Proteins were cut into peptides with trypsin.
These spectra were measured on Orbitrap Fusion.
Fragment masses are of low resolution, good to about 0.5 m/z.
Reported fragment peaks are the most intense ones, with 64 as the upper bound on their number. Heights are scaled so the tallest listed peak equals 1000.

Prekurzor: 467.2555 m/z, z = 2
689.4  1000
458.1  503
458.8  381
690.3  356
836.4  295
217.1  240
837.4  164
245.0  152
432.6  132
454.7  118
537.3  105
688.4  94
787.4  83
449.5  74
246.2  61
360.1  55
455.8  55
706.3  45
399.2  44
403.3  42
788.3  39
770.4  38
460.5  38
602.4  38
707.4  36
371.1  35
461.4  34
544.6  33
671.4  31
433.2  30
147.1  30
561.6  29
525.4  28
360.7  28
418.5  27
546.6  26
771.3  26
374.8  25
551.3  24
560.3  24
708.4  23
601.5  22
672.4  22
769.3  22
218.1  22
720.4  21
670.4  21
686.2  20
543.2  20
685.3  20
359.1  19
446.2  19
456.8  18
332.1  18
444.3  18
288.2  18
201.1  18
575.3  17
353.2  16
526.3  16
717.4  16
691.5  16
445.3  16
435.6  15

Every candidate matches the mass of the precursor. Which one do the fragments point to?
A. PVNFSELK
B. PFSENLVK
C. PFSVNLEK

Select B (PFSENLVK). Match counts for b and y ions: 5 for A, 13 for B and 8 for C.

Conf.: 0.99
Explained peaks: 689.4 = y6; 458.1 = parent-H2O^2+; 690.3 = y6 isotope; 836.4 = y7; 217.1 = a2; 837.4 = y7 isotope; 245.0 = b2; 688.4 = b6; 787.4 = b7; 788.3 = b7 isotope; 770.4 = b7-NH3; 602.4 = y5; 147.1 = y1; 769.3 = b7-H2O; 670.4 = b6-H2O